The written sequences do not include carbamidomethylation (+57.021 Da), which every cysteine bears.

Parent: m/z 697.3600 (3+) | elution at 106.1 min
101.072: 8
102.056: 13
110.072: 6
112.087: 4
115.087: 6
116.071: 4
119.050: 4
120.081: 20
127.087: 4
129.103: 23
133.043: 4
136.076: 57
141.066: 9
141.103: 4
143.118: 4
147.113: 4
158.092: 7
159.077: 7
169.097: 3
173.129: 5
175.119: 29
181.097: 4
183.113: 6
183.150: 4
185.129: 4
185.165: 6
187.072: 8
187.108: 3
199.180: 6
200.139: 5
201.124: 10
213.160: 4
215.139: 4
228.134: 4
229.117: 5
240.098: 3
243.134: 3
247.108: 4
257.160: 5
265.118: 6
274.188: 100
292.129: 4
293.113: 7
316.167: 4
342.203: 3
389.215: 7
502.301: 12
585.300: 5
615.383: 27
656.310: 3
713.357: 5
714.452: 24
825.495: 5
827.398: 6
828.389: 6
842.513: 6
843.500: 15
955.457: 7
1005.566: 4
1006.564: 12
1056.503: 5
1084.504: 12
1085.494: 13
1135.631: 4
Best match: ADLERQNQEYQVLLDVR as its M+1 isotope (fairly high)
Modified residues: none; Chemical formula: C89H145N27O31; Calculated monoisotopic mass: 2088.0600 Da; Backbone bonds with an ion: 13 of 16; Observed mass: 2089.058 Da (M+1 peak); Stretches of unproven order: A1-D2, L3-R5
Fragment assignments: 101.07 (immonium Q) | 102.06 (immonium E) | 112.09 (immonium R-NH3) | 136.08 (immonium Y) | 158.09 (y1-NH3) | 159.08 (a2) | 175.12 (y1) | 185.17 (VL-CO internal) | 187.07 (b2) | 200.14 (QV-CO internal) | 201.12 (DL-CO internal) | 213.16 (VL internal) | 215.14 (LE-CO internal) | 228.13 (QV internal) | 229.12 (DL internal) | 243.13 (LE internal) | 257.16 (y2-NH3) | 265.12 (EY-CO internal) | 274.19 (y2) | 292.13 (YQ internal) | 293.11 (EY internal) | 342.20 (LLD internal) | 389.22 (y3) | 502.30 (y4) | 585.30 (b5) | 615.38 (y5) | 713.36 (b6) | 714.45 (y6) | 827.40 (b7) | 842.51 (y7) | 955.46 (b8) | 1005.57 (y8) | 1006.56 (y8 13C) | 1056.50 (a9) | 1084.50 (b9)

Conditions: Derived from Homo sapiens. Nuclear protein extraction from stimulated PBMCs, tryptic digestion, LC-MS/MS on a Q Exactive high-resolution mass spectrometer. Experimental condition: material: peripheral blood mononuclear cells; treatment: inflammatory stimulation; extract: nuclear proteins; method: Q Exactive LC-MS/MS. The digest was prepared with trypsin. Fragmentation type: HCD.